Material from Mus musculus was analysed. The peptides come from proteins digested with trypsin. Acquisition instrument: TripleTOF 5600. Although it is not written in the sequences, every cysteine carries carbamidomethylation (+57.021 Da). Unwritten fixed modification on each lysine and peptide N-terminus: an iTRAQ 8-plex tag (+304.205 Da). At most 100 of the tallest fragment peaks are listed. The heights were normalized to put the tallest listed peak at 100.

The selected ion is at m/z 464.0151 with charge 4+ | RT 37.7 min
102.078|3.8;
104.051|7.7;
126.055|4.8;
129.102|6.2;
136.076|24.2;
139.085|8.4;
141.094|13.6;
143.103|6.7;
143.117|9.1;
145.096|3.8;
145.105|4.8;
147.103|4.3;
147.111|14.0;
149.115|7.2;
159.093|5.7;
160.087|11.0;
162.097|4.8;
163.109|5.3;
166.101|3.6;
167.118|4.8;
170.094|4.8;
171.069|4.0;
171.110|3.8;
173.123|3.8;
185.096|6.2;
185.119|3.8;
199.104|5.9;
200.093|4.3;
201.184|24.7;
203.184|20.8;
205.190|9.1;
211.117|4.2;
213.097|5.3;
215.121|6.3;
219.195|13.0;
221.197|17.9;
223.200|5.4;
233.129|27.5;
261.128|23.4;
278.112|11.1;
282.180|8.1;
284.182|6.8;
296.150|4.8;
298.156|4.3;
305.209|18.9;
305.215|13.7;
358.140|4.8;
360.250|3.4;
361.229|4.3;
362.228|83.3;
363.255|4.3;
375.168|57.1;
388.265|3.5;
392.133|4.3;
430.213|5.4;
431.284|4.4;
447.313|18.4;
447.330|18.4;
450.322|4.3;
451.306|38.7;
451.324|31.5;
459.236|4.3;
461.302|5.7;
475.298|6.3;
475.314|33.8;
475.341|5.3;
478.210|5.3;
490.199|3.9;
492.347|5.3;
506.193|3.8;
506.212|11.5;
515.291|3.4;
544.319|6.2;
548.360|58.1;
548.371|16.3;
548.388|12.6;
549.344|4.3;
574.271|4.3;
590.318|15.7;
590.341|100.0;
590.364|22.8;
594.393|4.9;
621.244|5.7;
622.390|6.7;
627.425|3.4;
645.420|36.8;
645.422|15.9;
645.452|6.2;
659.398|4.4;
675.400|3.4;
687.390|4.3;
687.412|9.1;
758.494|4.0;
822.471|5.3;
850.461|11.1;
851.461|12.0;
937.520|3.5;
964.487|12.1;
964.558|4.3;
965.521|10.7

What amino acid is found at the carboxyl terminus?
K = lysine.

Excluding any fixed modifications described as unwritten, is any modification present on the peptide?
None to report.

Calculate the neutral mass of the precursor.
In daltons, 1852.031, from (m/z − 1.00728) × 4.

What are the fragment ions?
| m/z | ion |
|---|---|
| 451.324 | y(1) +K |
| 548.371 | y(2) +P |
| 645.422 | y(3) +P |
| 758.494 | y(4) +L |
| 362.228 | b(1) +G |
| 475.314 | b(2) +L |
| 590.341 | b(3) +D |
| 687.390 | b(4) +P |
| 850.461 | b(5) +Y |
| 964.487 | b(6) +N |
| 447.330 | a(2) |
| 659.398 | a(4) |
| 104.051 | M immonium |
| 136.076 | Y immonium |
| 305.209 | whole tag |
| 851.461 | b(5) isotope |

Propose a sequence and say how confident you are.
GLDPYNMLPPK
Est. probability: 0.99

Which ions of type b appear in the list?
b1, b2, b3, b4, b5 and b6.

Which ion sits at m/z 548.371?
Identity of m/z 548.371: y(2) - the last 2 residues (PK), charge 1+.

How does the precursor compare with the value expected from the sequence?
The m/z should be 464.0167 in theory, so the error is -3.5 ppm.

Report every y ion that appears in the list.
y1, y2, y3 and y4.